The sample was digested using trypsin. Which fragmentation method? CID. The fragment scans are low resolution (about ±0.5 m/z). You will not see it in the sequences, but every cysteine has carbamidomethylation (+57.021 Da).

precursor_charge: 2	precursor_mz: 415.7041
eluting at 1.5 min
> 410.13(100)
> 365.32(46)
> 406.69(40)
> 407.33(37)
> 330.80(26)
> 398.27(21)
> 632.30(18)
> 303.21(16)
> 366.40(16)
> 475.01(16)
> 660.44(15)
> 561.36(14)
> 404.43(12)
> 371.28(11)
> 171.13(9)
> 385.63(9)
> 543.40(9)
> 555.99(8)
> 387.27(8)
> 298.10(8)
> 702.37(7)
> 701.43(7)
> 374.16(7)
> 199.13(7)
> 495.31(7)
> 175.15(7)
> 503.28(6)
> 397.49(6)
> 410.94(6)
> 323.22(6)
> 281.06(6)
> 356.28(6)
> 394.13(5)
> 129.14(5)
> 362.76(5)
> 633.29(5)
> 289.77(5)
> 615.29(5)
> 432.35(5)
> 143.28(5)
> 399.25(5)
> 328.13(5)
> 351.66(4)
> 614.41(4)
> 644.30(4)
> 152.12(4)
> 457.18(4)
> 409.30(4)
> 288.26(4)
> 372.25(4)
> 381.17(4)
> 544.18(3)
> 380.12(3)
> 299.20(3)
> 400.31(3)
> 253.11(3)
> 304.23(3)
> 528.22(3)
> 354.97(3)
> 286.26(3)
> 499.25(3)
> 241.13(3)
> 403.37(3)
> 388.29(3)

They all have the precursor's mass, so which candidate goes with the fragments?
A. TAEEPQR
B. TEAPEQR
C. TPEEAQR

TPEEAQR (C).

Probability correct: 99%
Marked peaks:
y6++	365.32
precursor-H2O++	406.69
y5	632.30
y2	303.21
a2	171.13
y3	374.16
b2	199.13
y1	175.15
y4	503.28
y5 M+1	633.29
y5-NH3	615.29
b3	328.13
b4	457.18
b5	528.22